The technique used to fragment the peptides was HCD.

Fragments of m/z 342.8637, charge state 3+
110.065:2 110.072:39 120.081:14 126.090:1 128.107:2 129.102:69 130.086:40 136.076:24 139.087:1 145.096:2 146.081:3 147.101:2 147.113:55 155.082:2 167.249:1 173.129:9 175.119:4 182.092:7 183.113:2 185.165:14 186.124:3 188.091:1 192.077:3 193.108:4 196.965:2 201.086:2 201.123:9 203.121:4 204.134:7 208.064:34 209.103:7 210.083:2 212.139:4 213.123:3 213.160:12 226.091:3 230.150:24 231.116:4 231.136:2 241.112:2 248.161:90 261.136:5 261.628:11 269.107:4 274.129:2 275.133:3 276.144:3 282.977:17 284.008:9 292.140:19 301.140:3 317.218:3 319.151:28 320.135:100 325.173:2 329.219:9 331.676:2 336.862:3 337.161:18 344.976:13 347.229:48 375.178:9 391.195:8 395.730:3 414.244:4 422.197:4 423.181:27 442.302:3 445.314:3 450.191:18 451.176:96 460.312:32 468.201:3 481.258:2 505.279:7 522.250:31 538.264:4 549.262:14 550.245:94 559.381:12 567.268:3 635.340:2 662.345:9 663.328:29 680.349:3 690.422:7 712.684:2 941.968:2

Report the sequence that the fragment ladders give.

Given a precursor m/z of 342.8637 and a charge of 3+, the neutral mass equals 1025.569 Da.

For the y series, read from the C-terminus and start from water plus a proton (19.018):
y1 147.113: +128.095 = K
y2 248.161: +101.048 = T
y3 347.229: +99.068 = V
y4 460.312: +113.083 = L/I
y5 559.381: +99.069 = V
y6 690.422: +131.041 = M
Delta mass, final y ion to intact peptide (MH+): 336.15 = an open gap

b ions, from the N-terminus, starting at a proton (1.007):
b? 337.161: +336.154 = an open gap
b? 468.201: +131.040 = M
b? 567.268: +99.067 = V
b? 680.349: +113.081 = L/I
MH+ less water exceeds the last b ion by 328.22, corresponding to an open gap

So far the sequence reads [336.154]MVLVTK, with masses in place of the unread parts. Leu and Ile weigh the same, so both are written L.

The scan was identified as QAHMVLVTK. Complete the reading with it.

336.154: QAH, 336.155 by calculation
Its calculated mass is 1025.569 Da, and the precursor gives 1025.569.

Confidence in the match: 99%
Annotation: 110.072 H immonium; 129.102 y1-H2O+; 130.086 y1-NH3+; 147.113 y1+; 173.129 internal-VT-CO; 182.092 b2-H2O+; 183.113 internal-VT-H2O; 185.165 internal-VL-CO; 201.123 internal-VT; 203.121 internal-MV-CO; 209.103 internal-AH; 213.160 internal-VL; 226.091 b4-NH3++; 230.150 y2-H2O+; 231.116 internal-MV; 231.136 y2-NH3+; 241.112 internal-HM-CO; 248.161 y2+; 269.107 internal-HM; 275.133 b5-H2O++; 319.151 b3-H2O+; 320.135 b3-NH3+; 329.219 y3-H2O+; 331.676 b6-H2O++; 336.862 prec-H2O+++; 337.161 b3+; 347.229 y3+; 414.244 y7++; 442.302 y4-H2O+; 450.191 b4-H2O+; 451.176 b4-NH3+; 460.312 y4+; 468.201 b4+; 481.258 internal-HMVL; 549.262 b5-H2O+; 550.245 b5-NH3+; 559.381 y5+; 567.268 b5+; 662.345 b6-H2O+; 663.328 b6-NH3+; 680.349 b6+; 690.422 y6+